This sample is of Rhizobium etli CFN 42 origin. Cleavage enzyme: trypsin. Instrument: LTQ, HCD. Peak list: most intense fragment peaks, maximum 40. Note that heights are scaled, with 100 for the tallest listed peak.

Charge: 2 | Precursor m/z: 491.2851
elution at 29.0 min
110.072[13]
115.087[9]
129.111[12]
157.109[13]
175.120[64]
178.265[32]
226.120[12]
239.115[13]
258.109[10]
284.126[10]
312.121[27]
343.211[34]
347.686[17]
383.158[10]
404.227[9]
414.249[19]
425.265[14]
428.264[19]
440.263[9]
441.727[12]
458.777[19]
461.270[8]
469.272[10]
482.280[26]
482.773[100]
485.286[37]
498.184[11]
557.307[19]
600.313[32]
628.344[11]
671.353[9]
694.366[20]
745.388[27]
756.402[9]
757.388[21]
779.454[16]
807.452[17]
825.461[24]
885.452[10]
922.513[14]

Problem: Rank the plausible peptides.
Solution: RTLGEHIR
Conf.: confident, 98%

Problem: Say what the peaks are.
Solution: precursor-NH3 2+ = 482.773, y1 = 175.120, precursor-H2O 2+ = 482.280, y7 = 825.461, b6 = 694.366, b5 = 557.307, b4 = 428.264, b7 = 807.452, b6 2+ = 347.686, a7 = 779.454, y3 = 425.265, imm(H) = 110.072, y1-H2O = 157.109, b7 2+ = 404.227

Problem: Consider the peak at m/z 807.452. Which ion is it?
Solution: That's b7 at m/z 807.452, in other words the first 7 residues (RTLGEHI), charge 1+.